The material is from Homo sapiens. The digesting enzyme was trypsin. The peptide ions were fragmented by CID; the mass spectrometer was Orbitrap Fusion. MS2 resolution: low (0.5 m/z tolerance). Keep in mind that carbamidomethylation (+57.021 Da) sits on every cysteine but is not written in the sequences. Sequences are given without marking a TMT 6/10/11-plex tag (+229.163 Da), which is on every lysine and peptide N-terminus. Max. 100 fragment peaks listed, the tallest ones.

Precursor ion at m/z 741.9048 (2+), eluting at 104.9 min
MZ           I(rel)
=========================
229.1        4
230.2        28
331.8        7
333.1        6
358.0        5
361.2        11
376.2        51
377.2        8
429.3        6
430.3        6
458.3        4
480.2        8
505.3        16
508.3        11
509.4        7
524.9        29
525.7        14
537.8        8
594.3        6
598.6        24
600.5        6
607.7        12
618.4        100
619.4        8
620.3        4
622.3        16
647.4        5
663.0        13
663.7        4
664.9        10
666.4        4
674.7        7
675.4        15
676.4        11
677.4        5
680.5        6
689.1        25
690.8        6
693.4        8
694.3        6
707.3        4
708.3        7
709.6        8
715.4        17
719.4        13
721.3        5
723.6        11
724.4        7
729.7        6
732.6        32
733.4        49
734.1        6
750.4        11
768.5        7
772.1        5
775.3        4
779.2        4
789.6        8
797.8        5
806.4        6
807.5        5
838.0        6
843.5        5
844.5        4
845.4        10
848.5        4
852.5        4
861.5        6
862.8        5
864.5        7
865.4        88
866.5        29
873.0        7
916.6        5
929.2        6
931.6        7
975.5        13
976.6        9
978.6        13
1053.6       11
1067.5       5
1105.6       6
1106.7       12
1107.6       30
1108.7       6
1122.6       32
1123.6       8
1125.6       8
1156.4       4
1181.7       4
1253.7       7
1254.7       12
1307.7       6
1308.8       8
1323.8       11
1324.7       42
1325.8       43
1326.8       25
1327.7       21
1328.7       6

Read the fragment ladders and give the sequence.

Neutral precursor mass: 1481.795 Da, from m/z 741.9048 at charge 2+.

The y ions, taken from the C-terminus, build up from water plus a proton (19.018):
y1 376.2: +357.2 = K(+229.16)
y2 505.3: +129.1 = E
y3 618.4: +113.1 = L/I
y4 733.4: +115.0 = D
y5 861.5: +128.1 = Q
y6 975.5: +114.0 = N
y7 1122.6: +147.1 = F
Step from the final y ion to the whole peptide (MH+): 360.2 = M with the terminal +229.16

Reading from the N-terminal end, the b series starts at a proton (1.007):
b1 361.2: +360.2 = M with the terminal +229.16
b2 508.3: +147.1 = F
b3 622.3: +114.0 = N
b4 750.4: +128.1 = Q
b5 865.4: +115.0 = D
b6 978.6: +113.2 = L/I
b7 1107.6: +129.0 = E
From the end of the b ladder to the whole peptide (MH+, less water): 357.2 = K(+229.16)

Assigned peptide MFNQDIEK, theoretical mass 1481.795 Da. Telling L from I takes more than these masses.

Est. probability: 99%
Matched peaks: 618.4 = y3, 865.4 = b5, 376.2 = y1, 733.4 = y4, 1122.6 = y7, 732.6 = precursor-H2O++, 1107.6 = b7, 866.5 = b5 13C, 715.4 = y4-H2O, 505.3 = y2, 622.3 = b3, 975.5 = y6, 978.6 = b6, 361.2 = b1, 750.4 = b4, 508.3 = b2, 976.6 = y6 13C, 480.2 = a2, 377.2 = y1 13C, 1123.6 = y7 13C, 619.4 = y3 13C, 594.3 = a3, 1108.7 = b7 13C, 861.5 = y5, 333.1 = a1, 1105.6 = y7-NH3, 843.5 = y5-H2O